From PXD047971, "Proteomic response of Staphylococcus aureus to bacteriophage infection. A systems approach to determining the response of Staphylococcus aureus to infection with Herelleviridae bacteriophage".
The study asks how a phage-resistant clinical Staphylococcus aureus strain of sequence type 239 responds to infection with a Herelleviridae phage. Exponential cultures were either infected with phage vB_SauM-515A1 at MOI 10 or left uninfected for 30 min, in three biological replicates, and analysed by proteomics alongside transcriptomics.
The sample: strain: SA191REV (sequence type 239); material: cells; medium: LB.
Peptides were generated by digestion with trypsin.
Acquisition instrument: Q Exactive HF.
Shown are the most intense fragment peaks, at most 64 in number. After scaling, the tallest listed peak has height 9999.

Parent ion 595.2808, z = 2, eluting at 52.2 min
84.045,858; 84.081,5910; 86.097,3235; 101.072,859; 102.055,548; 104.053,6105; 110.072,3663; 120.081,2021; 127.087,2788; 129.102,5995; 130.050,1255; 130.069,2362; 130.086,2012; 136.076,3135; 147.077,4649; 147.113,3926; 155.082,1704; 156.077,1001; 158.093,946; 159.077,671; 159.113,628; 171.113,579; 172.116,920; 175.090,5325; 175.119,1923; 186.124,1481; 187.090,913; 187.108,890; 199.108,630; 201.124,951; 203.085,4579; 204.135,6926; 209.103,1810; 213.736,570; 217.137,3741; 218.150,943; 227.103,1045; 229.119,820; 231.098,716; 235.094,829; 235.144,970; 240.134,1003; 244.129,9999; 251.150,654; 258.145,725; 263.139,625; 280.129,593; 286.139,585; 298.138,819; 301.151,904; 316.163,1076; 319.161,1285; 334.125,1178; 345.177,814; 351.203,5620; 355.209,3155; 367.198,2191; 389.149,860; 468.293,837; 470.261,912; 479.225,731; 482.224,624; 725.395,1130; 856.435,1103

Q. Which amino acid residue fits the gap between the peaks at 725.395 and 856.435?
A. Subtraction gives 131.040, which matches the residue mass of methionine (M) (131.040).

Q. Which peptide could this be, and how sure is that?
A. MAMMEQIHAK
Conf.: confident, 99%

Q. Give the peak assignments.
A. 104.05 is imm. M, 129.10 is y1-H2O, 84.08 is imm. K-NH3, 175.09 is a2, 203.09 is b2, 147.11 is y1, 110.07 is imm. H, 86.10 is imm. L/I, 355.21 is y3, 130.09 is y1-NH3, 334.13 is b3, 725.40 is y6, 856.44 is y7, 201.12 is y2-NH3, 218.15 is y2, 389.15 is internal MEQ, 101.07 is imm. Q, 84.05 is imm. E-H2O, 468.29 is y4, 102.06 is imm. E

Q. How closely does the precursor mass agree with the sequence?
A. +1.4 ppm, based on a calculated m/z of 595.2800.